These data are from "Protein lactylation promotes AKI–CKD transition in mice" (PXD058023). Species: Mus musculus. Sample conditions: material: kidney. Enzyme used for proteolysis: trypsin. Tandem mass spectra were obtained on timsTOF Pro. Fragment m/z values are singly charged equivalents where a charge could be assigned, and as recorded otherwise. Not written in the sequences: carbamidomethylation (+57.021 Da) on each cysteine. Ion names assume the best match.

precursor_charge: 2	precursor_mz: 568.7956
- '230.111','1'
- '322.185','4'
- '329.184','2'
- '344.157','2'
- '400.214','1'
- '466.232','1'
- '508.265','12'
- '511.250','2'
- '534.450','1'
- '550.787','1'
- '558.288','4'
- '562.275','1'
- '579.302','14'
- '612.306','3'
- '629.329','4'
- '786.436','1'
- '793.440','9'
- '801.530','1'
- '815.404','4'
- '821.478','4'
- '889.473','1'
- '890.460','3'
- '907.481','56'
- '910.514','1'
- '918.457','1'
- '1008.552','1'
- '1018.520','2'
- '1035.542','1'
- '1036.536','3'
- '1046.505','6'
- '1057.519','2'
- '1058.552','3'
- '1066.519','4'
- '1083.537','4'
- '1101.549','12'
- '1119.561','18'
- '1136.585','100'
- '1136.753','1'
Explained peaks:
1136.585,prec
907.481,y6
579.302,y4
508.265,y3
793.440,y5
322.185,y2
815.404,b6
558.288,b4
629.329,b5
890.460,y6-NH3
612.306,b5-NH3
1018.520,y7-NH3
344.157,b3
329.184,int(NK(+86.04))
1035.542,y7
230.111,b2
562.275,y4-NH3
Putative peptide: TQNK(+86.04)AWFR
Probability: 90%
Other candidates: none
Chemical formula: C52H77N15O14; Mass error: -0.7 ppm; Intensity explained: 76%; Cleavages seen: 6 of 7; Protein: Acid sphingomyelinase-like phosphodiesterase 3b (Smpdl3b, P58242); Organism: Mus musculus